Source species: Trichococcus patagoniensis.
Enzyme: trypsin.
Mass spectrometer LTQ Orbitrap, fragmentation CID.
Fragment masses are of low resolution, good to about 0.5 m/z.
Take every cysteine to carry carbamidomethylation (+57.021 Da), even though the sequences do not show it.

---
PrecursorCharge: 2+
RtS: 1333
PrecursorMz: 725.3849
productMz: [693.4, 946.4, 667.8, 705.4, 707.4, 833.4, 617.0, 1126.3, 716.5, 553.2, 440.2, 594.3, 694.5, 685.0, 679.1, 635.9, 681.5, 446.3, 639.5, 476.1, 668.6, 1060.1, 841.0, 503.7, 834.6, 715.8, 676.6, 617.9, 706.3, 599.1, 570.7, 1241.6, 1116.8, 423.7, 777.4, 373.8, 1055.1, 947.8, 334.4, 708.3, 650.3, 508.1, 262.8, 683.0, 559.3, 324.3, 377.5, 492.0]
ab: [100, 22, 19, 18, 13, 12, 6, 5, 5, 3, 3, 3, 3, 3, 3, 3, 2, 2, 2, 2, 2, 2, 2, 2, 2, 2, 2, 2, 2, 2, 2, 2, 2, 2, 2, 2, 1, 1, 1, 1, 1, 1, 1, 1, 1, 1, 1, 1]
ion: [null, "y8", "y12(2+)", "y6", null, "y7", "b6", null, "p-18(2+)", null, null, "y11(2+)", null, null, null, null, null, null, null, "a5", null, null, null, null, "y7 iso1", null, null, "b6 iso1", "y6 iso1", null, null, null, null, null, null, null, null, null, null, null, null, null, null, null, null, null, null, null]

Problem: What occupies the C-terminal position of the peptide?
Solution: Arginine (R).

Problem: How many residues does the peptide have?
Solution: Number of residues: 13.

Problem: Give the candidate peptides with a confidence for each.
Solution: DM(+15.99)AGLLKPQAAYR (secure, 99%)